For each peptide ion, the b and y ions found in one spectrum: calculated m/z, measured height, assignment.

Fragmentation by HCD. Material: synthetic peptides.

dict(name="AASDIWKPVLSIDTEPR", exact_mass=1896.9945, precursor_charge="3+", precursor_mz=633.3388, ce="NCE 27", ms2=[(143.081,0.29,"b2"),(175.119,0.01,"y1"),(230.114,0.07,"b3"),(272.172,0.30,"y2"),(345.140,0.18,"b4"),(365.690,0.06,"y6^2"),(401.214,0.06,"y3"),(409.206,0.03,"y7^2"),(435.229,0.03,"b8^2"),(458.225,0.16,"b5"),(465.748,0.02,"y8^2"),(484.764,0.01,"b9^2"),(502.262,0.37,"y4"),(541.306,0.02,"b10^2"),(563.809,0.11,"y10^2"),(584.822,0.02,"b11^2"),(617.289,1.00,"y5"),(627.856,0.18,"y11^2"),(644.304,0.13,"b6"),(720.896,0.23,"y12^2"),(730.373,0.25,"y6"),(772.399,0.04,"b7"),(777.438,0.09,"y13^2"),(817.405,0.50,"y7"),(834.951,0.13,"y14^2"),(869.452,0.06,"b8"),(878.467,0.47,"y15^2"),(913.986,0.04,"y16^2"),(930.489,0.12,"y8"),(968.520,0.15,"b9"),(1029.557,0.02,"y9"),(1081.604,0.08,"b10"),(1126.610,0.39,"y10"),(1168.636,0.10,"b11"),(1254.705,0.02,"y11")])

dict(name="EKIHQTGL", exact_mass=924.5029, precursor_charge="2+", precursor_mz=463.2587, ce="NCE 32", ms2=[(132.102,0.82,"y1"),(189.123,1.00,"y2"),(258.145,0.08,"b2"),(290.171,0.26,"y3"),(318.677,0.07,"b5^2"),(371.229,0.20,"b3"),(397.711,0.17,"b7^2"),(398.737,0.23,"y7^2"),(418.230,0.20,"y4"),(508.288,0.38,"b4"),(555.289,0.43,"y5"),(636.346,0.20,"b5"),(668.373,0.36,"y6"),(737.394,0.08,"b6"),(794.416,0.21,"b7"),(796.468,0.07,"y7")])

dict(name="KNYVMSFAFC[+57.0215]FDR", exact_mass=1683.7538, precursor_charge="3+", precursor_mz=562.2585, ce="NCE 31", ms2=[(136.074,0.04,"Y immonium"),(175.119,0.21,"y1"),(219.111,0.08,"y3^2"),(243.145,0.02,"b2"),(290.146,0.07,"y2"),(299.126,0.09,"y4^2"),(362.178,0.02,"b6^2"),(372.660,0.20,"y5^2"),(406.208,0.03,"b3"),(437.214,0.38,"y3"),(505.277,0.14,"b4"),(597.245,0.87,"y4"),(636.317,0.16,"b5"),(723.349,0.28,"b6"),(744.313,1.00,"y5"),(815.350,0.49,"y6"),(870.418,0.27,"b7"),(941.455,0.21,"b8"),(962.419,0.08,"y7"),(1049.451,0.08,"y8"),(1088.523,0.03,"b9")])

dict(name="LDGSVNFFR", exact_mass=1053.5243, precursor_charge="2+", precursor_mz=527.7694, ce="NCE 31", ms2=[(175.119,0.10,"y1"),(229.118,0.32,"b2"),(286.140,0.07,"b3"),(322.187,0.09,"y2"),(373.172,0.03,"b4"),(469.256,0.12,"y3"),(583.299,0.44,"y4"),(682.367,0.30,"y5"),(769.399,0.13,"y6"),(826.421,1.00,"y7"),(941.448,0.69,"y8")])

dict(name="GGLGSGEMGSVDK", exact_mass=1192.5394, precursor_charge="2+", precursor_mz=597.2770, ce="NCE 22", ms2=[(147.113,0.06,"y1"),(228.134,0.28,"b3"),(262.140,0.16,"y2"),(285.156,0.23,"b4"),(361.208,0.06,"y3"),(372.188,0.21,"b5"),(429.209,0.03,"b6"),(448.240,0.08,"y4"),(455.203,0.02,"y9^2"),(483.713,0.14,"y10^2"),(505.262,0.24,"y5"),(540.255,0.52,"y11^2"),(558.252,0.06,"b7"),(568.766,0.06,"y12^2"),(636.302,0.25,"y6"),(689.292,0.06,"b8"),(746.314,0.03,"b9"),(765.345,0.14,"y7"),(822.366,0.66,"y8"),(833.346,0.02,"b10"),(909.398,0.52,"y9"),(932.414,0.06,"b11"),(966.420,1.00,"y10"),(1047.441,0.05,"b12")])

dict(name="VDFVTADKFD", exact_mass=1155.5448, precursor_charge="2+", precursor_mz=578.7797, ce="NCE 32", ms2=[(134.045,0.24,"y1"),(215.103,0.72,"b2"),(281.113,0.13,"y2"),(362.171,0.80,"b3"),(398.198,0.08,"y7^2"),(409.208,0.31,"y3"),(524.235,0.29,"y4"),(562.287,0.03,"b5"),(595.272,0.24,"y5"),(696.320,1.00,"y6"),(795.388,0.28,"y7"),(942.457,0.19,"y8"),(1057.484,0.12,"y9")])